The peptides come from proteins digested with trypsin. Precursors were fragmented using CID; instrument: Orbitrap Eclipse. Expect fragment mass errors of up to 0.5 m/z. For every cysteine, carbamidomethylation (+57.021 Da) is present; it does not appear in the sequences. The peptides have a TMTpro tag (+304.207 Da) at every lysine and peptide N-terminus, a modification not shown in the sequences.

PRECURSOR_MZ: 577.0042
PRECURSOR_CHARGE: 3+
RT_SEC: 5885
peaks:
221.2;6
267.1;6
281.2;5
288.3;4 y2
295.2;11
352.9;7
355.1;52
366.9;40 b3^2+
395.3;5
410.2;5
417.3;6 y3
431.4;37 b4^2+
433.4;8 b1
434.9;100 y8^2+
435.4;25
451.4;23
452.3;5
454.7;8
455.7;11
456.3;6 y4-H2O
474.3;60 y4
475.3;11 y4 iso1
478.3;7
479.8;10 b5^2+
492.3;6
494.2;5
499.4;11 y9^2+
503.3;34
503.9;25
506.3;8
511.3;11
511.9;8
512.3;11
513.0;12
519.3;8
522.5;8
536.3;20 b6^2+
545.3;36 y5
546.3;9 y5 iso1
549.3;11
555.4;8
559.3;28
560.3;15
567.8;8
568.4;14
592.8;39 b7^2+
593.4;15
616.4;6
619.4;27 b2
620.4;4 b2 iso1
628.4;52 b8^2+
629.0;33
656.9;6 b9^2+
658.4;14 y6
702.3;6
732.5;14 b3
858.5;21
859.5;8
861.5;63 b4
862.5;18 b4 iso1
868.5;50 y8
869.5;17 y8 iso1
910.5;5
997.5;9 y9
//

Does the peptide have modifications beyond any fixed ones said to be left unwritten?
Negative.

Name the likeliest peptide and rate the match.
- QWLEPLLAGEIR 0.99

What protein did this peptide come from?
Butyryl-CoA dehydrogenase (KY5_1549, A0A291Q503), residues 127 to 138 (other genes whose proteins hold it: 1).